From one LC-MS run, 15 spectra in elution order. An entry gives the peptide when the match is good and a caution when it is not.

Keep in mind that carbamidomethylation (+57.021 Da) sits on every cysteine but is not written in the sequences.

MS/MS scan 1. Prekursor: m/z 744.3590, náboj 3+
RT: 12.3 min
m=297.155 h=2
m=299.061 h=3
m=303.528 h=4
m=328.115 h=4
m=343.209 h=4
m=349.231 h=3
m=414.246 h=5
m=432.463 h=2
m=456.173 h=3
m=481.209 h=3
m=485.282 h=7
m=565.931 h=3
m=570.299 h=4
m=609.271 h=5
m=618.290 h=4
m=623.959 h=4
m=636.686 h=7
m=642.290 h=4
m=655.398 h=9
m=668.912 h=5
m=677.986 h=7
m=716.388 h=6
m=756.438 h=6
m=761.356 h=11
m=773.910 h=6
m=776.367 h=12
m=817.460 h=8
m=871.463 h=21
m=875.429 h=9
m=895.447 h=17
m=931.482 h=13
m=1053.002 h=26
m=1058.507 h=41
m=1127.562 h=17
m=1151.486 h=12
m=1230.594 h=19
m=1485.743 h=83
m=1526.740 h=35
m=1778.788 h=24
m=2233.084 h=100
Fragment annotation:
343.209	y3
414.246	y4
485.282	y5
655.398	y7
756.438	y8
871.463	y9
481.209	b10^2
Sequences that fit:
1. M[Oxidation]NKDEAAGGAAAQQDTGIAAPAR picked at isotope +1 - fairly high
Order not fixed by the main ion series: M1-A10, A11-Q14, G17-I18, P21-R23

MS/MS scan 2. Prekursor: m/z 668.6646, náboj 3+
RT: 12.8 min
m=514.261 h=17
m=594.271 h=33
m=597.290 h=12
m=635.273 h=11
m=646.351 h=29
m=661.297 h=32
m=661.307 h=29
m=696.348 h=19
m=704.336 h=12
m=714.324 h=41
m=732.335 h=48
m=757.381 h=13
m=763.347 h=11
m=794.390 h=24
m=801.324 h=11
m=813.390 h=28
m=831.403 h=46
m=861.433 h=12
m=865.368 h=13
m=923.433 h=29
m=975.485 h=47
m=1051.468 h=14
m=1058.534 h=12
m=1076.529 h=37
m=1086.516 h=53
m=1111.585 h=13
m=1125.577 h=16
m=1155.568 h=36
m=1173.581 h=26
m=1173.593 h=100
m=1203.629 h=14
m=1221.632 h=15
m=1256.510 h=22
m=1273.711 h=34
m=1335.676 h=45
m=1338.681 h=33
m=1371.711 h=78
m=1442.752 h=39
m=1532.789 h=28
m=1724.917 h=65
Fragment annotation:
646.351	y6
861.433	y8
975.485	y10
1076.529	y11
1173.581	y12
514.261	b5
661.297	b6
732.335	b7
831.403	b8
1086.516	b11
757.381	y7-NH3
1058.534	y11-H2O
1155.568	y12-H2O
714.324	b7-H2O
813.390	b8-H2O
704.336	a7
Sequences that fit:
1. [Formyl]-KSGVNM[Oxidation]AVPTGGSQSNIQGK - low

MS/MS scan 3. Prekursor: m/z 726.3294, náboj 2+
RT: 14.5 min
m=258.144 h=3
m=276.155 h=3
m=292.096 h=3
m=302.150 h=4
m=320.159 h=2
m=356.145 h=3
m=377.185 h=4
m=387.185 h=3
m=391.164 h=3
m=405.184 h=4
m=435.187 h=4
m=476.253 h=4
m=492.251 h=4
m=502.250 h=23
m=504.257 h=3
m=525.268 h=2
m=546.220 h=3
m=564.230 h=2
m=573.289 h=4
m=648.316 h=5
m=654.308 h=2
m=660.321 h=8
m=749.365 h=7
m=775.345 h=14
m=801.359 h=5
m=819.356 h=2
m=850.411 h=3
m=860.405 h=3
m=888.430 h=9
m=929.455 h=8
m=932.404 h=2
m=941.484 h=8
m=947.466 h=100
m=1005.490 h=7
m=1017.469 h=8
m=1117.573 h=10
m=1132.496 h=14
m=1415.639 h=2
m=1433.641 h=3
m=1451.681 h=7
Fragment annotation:
276.155	y2
502.250	y4
573.289	y5
660.321	y6
775.345	y7
888.430	y8
1017.469	y9
1132.496	y10
320.159	b2
435.187	b3
564.230	b4
258.144	y2-H2O
387.185	y3-H2O
302.150	b2-H2O
546.220	b4-H2O
932.404	b8-H2O
356.145	int(PEE)
Sequences that fit:
1. [Formyl]-KYDEIDSAPEEK - medium
2. K[Formyl]YDEIDSAPEEK - very low
The doubt is over which residue is modified.

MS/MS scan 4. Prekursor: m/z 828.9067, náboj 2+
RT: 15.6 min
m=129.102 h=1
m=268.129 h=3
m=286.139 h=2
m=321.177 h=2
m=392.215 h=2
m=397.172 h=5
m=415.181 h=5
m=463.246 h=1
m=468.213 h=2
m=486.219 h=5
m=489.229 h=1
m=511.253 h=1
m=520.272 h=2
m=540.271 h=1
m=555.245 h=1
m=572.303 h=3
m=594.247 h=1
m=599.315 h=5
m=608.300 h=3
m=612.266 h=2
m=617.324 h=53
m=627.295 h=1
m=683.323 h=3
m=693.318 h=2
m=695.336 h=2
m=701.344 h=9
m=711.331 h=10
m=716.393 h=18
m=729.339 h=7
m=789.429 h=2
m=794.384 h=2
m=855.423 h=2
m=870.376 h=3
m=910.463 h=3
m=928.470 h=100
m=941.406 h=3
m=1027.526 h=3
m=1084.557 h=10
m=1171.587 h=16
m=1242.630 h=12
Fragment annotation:
321.177	y3
392.215	y4
463.246	y5
520.272	y6
617.324	y7
716.393	y8
928.470	y10
1027.526	y11
1084.557	y12
1171.587	y13
1242.630	y14
286.139	b2
415.181	b3
486.219	b4
729.339	b7
941.406	b9
129.102	y1-H2O
599.315	y7-H2O
910.463	y10-H2O
268.129	b2-H2O
397.172	b3-H2O
468.213	b4-H2O
555.245	b5-H2O
612.266	b6-H2O
711.331	b7-H2O
701.344	a7
Sequences that fit:
1. [Formyl]-EKEASGVPDVPGAASSK - medium
2. EK[Formyl]EASGVPDVPGAASSK - very low
The doubt is over which residue is modified.

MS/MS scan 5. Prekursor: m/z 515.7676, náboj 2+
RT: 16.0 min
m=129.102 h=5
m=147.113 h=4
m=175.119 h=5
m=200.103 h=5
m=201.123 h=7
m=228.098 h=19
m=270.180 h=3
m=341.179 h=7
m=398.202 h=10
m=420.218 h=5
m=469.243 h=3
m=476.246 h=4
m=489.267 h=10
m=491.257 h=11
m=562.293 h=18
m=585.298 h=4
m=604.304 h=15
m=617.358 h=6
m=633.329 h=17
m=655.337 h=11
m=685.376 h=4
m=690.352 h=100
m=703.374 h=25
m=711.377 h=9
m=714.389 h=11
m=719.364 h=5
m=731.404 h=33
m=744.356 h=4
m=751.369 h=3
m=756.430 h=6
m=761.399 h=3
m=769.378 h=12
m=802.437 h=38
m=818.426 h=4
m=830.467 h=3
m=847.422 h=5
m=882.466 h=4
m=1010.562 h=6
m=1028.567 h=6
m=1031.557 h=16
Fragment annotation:
175.119	y1
420.218	y4
491.257	y5
562.293	y6
633.329	y7
690.352	y8
228.098	b3
341.179	b4
398.202	b5
469.243	b6
769.378	b10
751.369	b10-H2O
200.103	a3
Sequences that fit:
1. [Formyl]-GAALGAAAGTSR - medium

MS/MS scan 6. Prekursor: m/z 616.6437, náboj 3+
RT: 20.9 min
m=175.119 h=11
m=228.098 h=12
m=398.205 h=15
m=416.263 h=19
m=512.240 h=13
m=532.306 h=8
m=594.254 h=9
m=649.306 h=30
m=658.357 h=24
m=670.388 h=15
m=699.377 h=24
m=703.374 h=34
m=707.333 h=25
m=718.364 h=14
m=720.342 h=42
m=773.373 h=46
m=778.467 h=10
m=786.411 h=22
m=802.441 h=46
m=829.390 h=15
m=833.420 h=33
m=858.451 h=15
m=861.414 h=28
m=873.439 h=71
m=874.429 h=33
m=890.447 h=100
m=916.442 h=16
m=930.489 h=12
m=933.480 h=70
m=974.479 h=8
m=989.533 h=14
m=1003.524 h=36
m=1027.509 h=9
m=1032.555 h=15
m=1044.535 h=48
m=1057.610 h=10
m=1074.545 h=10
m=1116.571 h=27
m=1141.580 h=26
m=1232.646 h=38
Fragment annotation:
175.119	y1
658.357	y5
773.373	y6
874.429	y7
1044.535	y9
1141.580	y10
594.254	b5
707.333	b6
861.414	b8
974.479	b9
1027.509	y9-NH3
833.420	a8
Sequences that fit:
1. KGEQELPGLTDEEKPR plus a sodium ion in place of a proton (+21.982 Da), site not determined - fairly high

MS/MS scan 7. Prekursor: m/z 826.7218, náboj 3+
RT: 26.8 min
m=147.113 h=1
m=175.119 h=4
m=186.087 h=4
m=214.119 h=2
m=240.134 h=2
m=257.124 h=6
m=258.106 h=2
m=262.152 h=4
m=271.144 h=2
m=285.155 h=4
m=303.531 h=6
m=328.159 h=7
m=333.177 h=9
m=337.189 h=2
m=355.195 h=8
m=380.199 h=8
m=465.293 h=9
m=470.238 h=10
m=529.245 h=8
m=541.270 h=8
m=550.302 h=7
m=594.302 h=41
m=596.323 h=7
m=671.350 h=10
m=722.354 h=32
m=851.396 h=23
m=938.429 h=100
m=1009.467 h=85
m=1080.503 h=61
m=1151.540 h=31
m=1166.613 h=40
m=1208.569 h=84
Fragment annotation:
175.119	y1
262.152	y2
594.302	y6
722.354	y7
851.396	y8
938.429	y9
1009.467	y10
1080.503	y11
1151.540	y12
1208.569	y13
186.087	b2
257.124	b3
328.159	b4
470.238	b6
541.270	b7
214.119	int(AAA)
258.106	int(QE)
285.155	int(AAAA)
Sequences that fit:
1. GQAAAAAAAEAQEQGAAASEQGGAFSR picked at isotope +2 - high
Order not fixed by the main ion series: G1-Q2, A8-Q14, G22-F25

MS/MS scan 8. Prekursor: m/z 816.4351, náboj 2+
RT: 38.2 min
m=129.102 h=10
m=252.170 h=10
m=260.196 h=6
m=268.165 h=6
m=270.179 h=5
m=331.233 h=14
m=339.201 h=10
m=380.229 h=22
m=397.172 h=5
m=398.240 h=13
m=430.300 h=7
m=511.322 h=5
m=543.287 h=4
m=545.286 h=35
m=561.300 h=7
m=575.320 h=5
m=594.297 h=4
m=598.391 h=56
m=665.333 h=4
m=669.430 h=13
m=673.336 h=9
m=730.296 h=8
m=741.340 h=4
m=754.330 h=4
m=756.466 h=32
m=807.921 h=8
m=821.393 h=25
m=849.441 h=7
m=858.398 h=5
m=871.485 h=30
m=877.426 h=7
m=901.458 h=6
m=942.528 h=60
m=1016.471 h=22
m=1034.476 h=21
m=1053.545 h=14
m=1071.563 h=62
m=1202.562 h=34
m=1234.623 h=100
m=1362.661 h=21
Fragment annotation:
260.196	y2
331.233	y3
430.300	y4
598.391	y6
669.430	y7
756.466	y8
871.485	y9
942.528	y10
1071.563	y11
1234.623	y12
270.179	b2
398.240	b3
561.300	b4
1034.476	b9
1202.562	b11
129.102	y1-H2O
1053.545	y11-H2O
673.336	y13-NH3^2
252.170	b2-H2O
380.229	b3-H2O
543.287	b4-H2O
858.398	b7-H2O
1016.471	b9-H2O
807.921	precursor-NH3^2
268.165	int(PAV)
339.201	int(APAV)
Sequences that fit:
1. [Formyl]-LKQYEADSAPAVALK - fairly high
Order not fixed by the main ion series: L1-K2, P10-A11, L14-K15

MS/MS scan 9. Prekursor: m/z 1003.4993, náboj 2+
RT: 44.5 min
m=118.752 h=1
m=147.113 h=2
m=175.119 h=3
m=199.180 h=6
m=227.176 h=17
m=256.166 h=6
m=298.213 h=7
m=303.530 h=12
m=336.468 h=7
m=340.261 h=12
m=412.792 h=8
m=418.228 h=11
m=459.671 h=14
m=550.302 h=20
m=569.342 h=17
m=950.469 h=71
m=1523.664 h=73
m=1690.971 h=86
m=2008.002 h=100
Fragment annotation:
147.113	y1
550.302	y5
950.469	y11
1523.664	y16
227.176	b2
340.261	b3
199.180	a2
256.166	int(LAA)
298.213	int(LLA)
Sequences that fit:
1. LLLAAAEEEDGSGGAAANFAK picked at isotope +1 - fairly high
Order not fixed by the main ion series: A6-D10, G11-A16, A17-A20

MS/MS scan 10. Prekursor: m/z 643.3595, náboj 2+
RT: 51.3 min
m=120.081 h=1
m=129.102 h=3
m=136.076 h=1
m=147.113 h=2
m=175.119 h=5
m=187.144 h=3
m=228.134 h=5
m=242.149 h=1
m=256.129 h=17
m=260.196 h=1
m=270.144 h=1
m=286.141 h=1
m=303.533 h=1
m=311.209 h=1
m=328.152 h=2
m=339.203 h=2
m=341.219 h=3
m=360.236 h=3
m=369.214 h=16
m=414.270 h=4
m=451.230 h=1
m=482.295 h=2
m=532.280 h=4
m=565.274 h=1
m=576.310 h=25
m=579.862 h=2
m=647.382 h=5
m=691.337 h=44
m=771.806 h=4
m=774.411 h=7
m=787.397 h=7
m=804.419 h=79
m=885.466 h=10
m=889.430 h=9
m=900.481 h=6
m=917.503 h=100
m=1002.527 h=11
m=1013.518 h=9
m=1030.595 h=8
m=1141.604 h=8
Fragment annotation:
175.119	y1
360.236	y3
576.310	y5
691.337	y6
804.419	y7
917.503	y8
1030.595	y9
256.129	b2
369.214	b3
482.295	b4
787.397	y7-NH3
900.481	y8-NH3
228.134	a2
341.219	a3
Sequences that fit:
1. [Formyl]-NLLLLDSEGKR - fairly high
Order not fixed by the main ion series: N1-L2, S7-E8, G9-K10

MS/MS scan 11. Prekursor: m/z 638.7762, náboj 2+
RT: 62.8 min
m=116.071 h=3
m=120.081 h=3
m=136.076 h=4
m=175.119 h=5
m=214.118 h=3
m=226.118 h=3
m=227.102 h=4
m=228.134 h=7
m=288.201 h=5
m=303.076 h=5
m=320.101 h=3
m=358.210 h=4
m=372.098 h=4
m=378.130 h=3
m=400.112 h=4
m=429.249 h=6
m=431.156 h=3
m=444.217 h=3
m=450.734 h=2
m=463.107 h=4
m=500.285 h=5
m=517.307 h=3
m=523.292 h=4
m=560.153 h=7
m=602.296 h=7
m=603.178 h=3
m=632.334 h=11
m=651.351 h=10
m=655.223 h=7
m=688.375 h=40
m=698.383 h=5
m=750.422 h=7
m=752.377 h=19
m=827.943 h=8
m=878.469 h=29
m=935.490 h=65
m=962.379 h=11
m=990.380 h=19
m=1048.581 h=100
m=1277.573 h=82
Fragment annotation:
116.071	y1
303.076	b2
463.107	b3
560.153	b4
962.379	b8
226.118	y2-H2O
227.102	y2-NH3
120.081	imm F
Sequences that fit:
1. [Formyl]-NCCPLFAAAQP - low

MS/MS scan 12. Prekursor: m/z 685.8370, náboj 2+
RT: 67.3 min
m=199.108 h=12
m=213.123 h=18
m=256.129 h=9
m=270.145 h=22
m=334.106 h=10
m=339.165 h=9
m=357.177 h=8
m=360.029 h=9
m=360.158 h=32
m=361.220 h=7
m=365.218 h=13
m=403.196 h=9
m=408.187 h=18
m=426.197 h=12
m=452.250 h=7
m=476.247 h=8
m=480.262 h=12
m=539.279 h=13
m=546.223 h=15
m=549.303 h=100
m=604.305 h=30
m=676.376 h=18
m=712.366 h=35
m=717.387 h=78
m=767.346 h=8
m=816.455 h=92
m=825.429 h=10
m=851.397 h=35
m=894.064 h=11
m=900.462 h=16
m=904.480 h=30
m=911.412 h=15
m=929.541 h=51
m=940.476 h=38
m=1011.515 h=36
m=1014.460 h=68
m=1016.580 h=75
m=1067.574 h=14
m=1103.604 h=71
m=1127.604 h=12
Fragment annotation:
365.218	y3
452.250	y4
549.303	y5
712.366	y6
940.476	y8
1011.515	y9
213.123	b2
360.158	b3
546.223	b5
334.106	int(M[Oxidation]AD)
403.196	int(PSFA)
Sequences that fit:
1. [Formyl]-AIM[Oxidation]ADLYPSFAK - fairly high
Order not fixed by the main ion series: A1-I2, F10-K12

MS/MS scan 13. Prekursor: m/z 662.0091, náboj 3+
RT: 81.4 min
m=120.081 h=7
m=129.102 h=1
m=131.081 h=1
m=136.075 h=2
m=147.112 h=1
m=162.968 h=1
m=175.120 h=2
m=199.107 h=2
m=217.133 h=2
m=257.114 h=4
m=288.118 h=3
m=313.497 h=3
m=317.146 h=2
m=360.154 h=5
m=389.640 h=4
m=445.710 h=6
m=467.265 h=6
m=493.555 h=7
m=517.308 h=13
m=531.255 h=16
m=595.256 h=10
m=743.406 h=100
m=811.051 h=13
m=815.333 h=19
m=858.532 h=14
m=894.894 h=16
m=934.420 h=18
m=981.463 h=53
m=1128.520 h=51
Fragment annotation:
175.120	y1
517.308	y5
743.406	y7
257.114	b2
981.463	b9
1128.520	b10
360.154	int(PDF)
120.081	imm F
Sequences that fit:
1. [Formyl]-DLDAGRLPDFLPETAAVR - low

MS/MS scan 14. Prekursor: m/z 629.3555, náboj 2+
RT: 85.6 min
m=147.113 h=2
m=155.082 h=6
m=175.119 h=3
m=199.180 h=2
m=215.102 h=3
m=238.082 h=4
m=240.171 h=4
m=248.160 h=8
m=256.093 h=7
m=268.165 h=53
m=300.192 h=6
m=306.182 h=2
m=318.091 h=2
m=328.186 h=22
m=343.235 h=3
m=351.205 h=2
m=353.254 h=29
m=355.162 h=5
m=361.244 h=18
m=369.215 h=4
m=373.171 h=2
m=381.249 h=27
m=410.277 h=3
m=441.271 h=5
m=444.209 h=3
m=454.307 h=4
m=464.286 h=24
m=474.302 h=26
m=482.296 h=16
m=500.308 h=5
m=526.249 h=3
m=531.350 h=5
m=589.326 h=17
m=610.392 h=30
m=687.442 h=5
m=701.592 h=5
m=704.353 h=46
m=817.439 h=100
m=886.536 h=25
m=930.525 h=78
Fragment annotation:
175.119	y1
474.302	y4
589.326	y5
704.353	y6
817.439	y7
930.525	y8
215.102	b2
328.186	b3
441.271	b4
300.192	a3
318.091	int(DDS)
Sequences that fit:
1. [Formyl]-SVLLIDDSIVR - fairly high
Order not fixed by the main ion series: S1-V2, S8-V10

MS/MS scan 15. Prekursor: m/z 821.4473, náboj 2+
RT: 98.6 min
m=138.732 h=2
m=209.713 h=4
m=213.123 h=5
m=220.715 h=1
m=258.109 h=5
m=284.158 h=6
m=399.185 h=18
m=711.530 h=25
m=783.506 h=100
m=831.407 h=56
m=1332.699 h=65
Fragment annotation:
783.506	y7
213.123	b2
284.158	b3
399.185	b4
258.109	int(AAD)
Sequences that fit:
1. [Formyl]-LAADVM[Oxidation]DVPTLIIAR - low

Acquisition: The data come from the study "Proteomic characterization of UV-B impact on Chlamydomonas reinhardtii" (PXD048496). In terms of species, the sample is from Chlamydomonas reinhardtii. The sample: material: cells, membrane-enriched pellet; treatment: control (UV-B blocked); time: 16 h; medium: High Salt Medium. The peptides result from digestion with trypsin. For these measurements the instrument was Q Exactive HF.